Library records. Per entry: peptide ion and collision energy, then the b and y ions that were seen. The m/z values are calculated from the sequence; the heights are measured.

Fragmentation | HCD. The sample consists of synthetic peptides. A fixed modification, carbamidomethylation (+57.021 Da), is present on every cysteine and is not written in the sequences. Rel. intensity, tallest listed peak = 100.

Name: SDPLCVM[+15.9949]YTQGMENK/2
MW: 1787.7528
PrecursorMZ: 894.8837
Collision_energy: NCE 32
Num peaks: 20
147.113 21 y1
203.066 11 b2
261.156 51 y2
300.119 72 b3
390.198 21 y3
413.203 36 b4
521.239 17 y4
573.234 32 b5
578.260 67 y5
672.302 23 b6
688.786 13 y11++
706.319 27 y6
793.854 100 y13++
807.367 57 y7
819.338 10 b7
970.430 65 y8
1117.465 72 y9
1216.534 45 y10
1376.564 72 y11
1489.648 11 y12

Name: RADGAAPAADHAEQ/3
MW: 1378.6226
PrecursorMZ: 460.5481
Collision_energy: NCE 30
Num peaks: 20
147.076 18 y1
271.638 2 b6++
276.119 2 y2
320.164 5 b7++
343.172 3 b3
347.156 5 y3
400.194 5 b4
419.688 43 y8++
471.231 44 b5
484.215 5 y4
517.244 8 b11++
542.268 100 b6
552.763 5 b12++
599.242 5 y5
617.284 8 b13++
670.279 17 y6
710.358 4 b8
741.316 18 y7
838.369 14 y8
896.422 5 b10

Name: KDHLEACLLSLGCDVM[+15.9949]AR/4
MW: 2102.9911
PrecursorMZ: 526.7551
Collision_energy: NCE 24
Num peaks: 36
175.119 4 y1
246.156 11 y2
246.634 9 y4++
304.147 8 y5++
360.855 3 b9+++
381.188 2 b3
384.162 29 y6++
389.866 12 b10+++
393.191 49 y3
412.673 19 y7++
427.560 4 b11+++
427.695 15 b7++
446.568 11 b12+++
469.215 12 y8++
484.237 42 b8++
492.260 38 y4
494.272 4 b4
512.731 4 y9++
540.779 43 b9++
584.295 100 b10++
607.287 84 y5
623.315 5 b5
640.837 20 b11++
669.348 37 b12++
694.352 2 b6
749.363 6 b13++
767.317 35 y6
806.877 23 b14++
824.339 52 y7
854.383 3 b7
856.411 2 b15++
937.423 4 y8
967.467 7 b8
1024.455 6 y9
1080.551 4 b9
1167.583 3 b10